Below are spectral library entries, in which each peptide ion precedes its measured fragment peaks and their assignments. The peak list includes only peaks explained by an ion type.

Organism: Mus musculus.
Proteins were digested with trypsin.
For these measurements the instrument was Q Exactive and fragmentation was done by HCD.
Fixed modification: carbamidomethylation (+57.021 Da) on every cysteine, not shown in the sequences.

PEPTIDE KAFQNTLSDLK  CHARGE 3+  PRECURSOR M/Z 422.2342
575.341: 104 <y5+>; 572.279: 54 <b5-NH3+>; 462.257: 193 <y4+>; 458.242: 45 <b4-NH3+>; 375.224: 44 <y3+>; 347.208: 59 <b3+>; 330.182: 48 <b3-NH3+>; 316.151: 71 <internal LSD>;
260.197: 418 <y2+>; 242.186: 99 <y2-H2O+>; 200.139: 65 <b2+>; 183.113: 101 <b2-NH3+>; 165.102: 46 <b3-H2O++>; 147.113: 564 <y1+>; 130.086: 356 <y1-NH3+>; 129.102: 891 <y1-H2O+>;
120.081: 1000 <immonium F>
Match probability: 99%

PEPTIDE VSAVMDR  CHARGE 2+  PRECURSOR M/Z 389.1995
678.325: 559 <y6+>; 591.292: 333 <y5+>; 520.261: 124 <y4+>; 421.182: 87 <y3+>; 404.160: 78 <y3-NH3+>; 273.120: 151 <y2-NH3+>; 258.144: 151 <b3+>; 187.107: 70 <b2+>;
175.119: 1000 <y1+>; 169.097: 99 <b2-H2O+>; 159.113: 147 <a2+>; 158.093: 245 <y1-NH3+>; 157.109: 42 <y1-H2O+>
Match probability: 98%

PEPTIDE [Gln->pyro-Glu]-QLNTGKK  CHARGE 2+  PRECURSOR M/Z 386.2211
547.321: 220 <y5+>; 530.294: 182 <y5-NH3+>; 529.310: 71 <y5-H2O+>; 440.213: 23 <b4+>; 433.277: 328 <y4+>; 422.205: 73 <b4-H2O+>; 415.266: 55 <y4-H2O+>; 377.711: 31 <prec-NH3++>;
377.217: 26 <prec-H2O++>; 339.167: 108 <b3+>; 332.229: 283 <y3+>; 287.171: 38 <internal TGK>; 275.208: 91 <y2+>; 274.163: 29 <y5++>; 265.648: 28 <y5-NH3++>; 265.159: 32 <y5-H2O++>;
257.196: 26 <y2-H2O+>; 228.133: 20 <internal LN>; 225.123: 183 <b2+>; 216.098: 61 <internal NT>; 198.088: 22 <internal NT-H2O>; 197.128: 903 <a2+>; 188.103: 65 <internal NT-CO>; 186.124: 214 <internal GK>;
147.113: 295 <y1+>; 130.086: 222 <y1-NH3+>; 129.102: 1000 <y1-H2O+>
Match probability: 99%

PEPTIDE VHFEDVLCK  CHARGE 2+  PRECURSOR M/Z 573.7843
910.430: 141 <y7+>; 763.359: 38 <y6+>; 727.342: 54 <b6+>; 628.270: 158 <b5+>; 529.202: 53 <internal HFED>; 524.249: 51 <y8++>; 491.212: 44 <internal FEDV>; 420.224: 155 <y3+>;
392.143: 234 <internal FED>; 384.203: 120 <b3+>; 344.147: 47 <internal EDV>; 307.144: 434 <y2+>; 290.115: 107 <y2-NH3+>; 289.131: 49 <y2-H2O+>; 237.134: 482 <b2+>; 209.140: 157 <a2+>;
147.113: 236 <y1+>; 133.043: 185 <immonium C(cam)>; 130.086: 192 <y1-NH3+>; 129.103: 374 <y1-H2O+>; 120.081: 1000 <immonium F>
Match probability: 99%